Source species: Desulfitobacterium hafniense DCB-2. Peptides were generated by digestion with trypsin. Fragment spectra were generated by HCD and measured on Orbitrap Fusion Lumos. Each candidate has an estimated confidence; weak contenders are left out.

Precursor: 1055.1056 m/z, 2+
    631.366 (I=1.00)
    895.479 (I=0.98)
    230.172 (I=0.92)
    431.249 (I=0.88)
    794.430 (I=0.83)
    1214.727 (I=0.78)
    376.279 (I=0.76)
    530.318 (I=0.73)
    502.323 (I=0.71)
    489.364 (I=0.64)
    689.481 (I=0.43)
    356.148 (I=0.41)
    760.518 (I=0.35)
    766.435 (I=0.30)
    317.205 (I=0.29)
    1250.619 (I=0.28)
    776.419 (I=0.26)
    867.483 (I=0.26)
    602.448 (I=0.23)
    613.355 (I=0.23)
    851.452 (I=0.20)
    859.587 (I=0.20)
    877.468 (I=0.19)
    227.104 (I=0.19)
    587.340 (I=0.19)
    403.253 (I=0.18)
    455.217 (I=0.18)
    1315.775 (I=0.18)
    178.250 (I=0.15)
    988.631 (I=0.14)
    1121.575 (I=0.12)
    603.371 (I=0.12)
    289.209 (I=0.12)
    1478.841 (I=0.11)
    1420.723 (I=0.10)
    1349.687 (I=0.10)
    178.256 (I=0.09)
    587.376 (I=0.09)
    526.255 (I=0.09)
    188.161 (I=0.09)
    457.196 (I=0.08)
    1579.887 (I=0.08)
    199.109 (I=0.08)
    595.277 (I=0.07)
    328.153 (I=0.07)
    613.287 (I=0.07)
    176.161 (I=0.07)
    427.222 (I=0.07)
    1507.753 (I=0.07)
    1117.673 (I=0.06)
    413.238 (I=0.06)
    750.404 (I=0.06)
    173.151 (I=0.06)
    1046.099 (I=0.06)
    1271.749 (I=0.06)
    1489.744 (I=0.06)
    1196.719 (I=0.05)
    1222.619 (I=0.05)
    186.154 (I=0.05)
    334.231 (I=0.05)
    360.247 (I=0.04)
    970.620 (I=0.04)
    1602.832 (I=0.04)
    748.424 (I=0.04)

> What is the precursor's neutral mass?
Take the m/z, subtract 1.00728, multiply what remains by 2, and you get 2108.197 Da.

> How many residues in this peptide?
Residue count: 15.

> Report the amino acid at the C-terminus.
Lysine, written K.

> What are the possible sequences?
(tmt)-SNVTYTPEEVASILK(tmt), 99%

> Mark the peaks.
199.11: internal TP; 227.10: internal PE; 230.17: cleaved tag; 289.21: a1; 317.21: b1; 328.15: internal TPE; 356.15: internal PEE; 376.28: y1; 403.25: a2; 413.24: b2-18; 431.25: b2; 455.22: internal PEEV; 457.20: internal TPEE; 489.36: y2; 502.32: a3; 526.26: internal PEEVA; 530.32: b3; 602.45: y3; 603.37: a4; 613.29: internal PEEVAS; 613.36: b4-18; 631.37: b4; 689.48: y4; 760.52: y5; 766.44: a5; 776.42: b5-18; 794.43: b5; 859.59: y6; 867.48: a6; 877.47: b6-18; 895.48: b6; 970.62: y7-18; 988.63: y7; 1046.10: parent-18^2+; 1117.67: y8; 1121.58: b8; 1196.72: y9-18; 1214.73: y9; 1222.62: a9; 1250.62: b9; 1315.78: y10; 1349.69: b10; 1420.72: b11; 1478.84: y11; 1489.74: b12-18; 1507.75: b12; 1579.89: y12; 1602.83: b13-18

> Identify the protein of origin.
DNA binding domain protein, excisionase family (Dhaf_4561, B8FWR4), residues 2 to 16.

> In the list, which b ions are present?
b1, b2, b3, b4, b5, b6, b8, b9, b10, b11 and b12.

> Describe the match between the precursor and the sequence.
The calculated m/z equals 1055.0958; accordingly, the error equals +9.3 ppm.

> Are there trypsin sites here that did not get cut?
No, none.